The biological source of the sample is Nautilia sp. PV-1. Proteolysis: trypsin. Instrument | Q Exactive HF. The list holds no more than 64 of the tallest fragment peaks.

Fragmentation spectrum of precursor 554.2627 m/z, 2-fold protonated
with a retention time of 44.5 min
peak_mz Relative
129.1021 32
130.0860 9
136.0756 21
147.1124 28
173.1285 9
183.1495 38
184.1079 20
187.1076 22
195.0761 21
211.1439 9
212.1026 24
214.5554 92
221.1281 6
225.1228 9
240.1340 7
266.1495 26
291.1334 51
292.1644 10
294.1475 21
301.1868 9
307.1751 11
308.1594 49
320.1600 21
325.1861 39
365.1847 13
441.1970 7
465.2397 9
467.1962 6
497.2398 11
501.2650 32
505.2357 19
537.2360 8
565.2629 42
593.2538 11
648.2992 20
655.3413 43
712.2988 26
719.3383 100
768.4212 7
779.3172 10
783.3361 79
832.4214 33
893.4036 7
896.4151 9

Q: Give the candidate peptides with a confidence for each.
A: NPIAM(ox)AEAM(ox)K
Est. probability: 0.99
Other candidates: n/a

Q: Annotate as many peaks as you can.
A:
* 147.11 = y1+
* 294.15 = y2+
* 365.18 = y3+
* 565.26 = y5+
* 712.30 = y6+
* 783.34 = y7+
* 896.42 = y8+
* 497.24 = y9++
* 212.10 = b2+
* 325.19 = b3+
* 129.10 = y1-H2O+
* 130.09 = y1-NH3+
* 301.19 = y3-CH4SO+
* 501.27 = y5-CH4SO+
* 648.30 = y6-CH4SO+
* 719.34 = y7-CH4SO+
* 832.42 = y8-CH4SO+
* 465.24 = y9-CH4SO++
* 195.08 = b2-NH3+
* 307.18 = b3-H2O+
* 308.16 = b3-NH3+
* 184.11 = a2+

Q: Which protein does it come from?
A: Thiazole synthase (thiG, B9L7B6, Nautilia profundicola), residues 217 to 226.

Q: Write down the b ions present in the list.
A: b2 and b3.

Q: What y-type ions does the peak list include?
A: y1, y2, y3, y5, y6, y7, y8 and y9.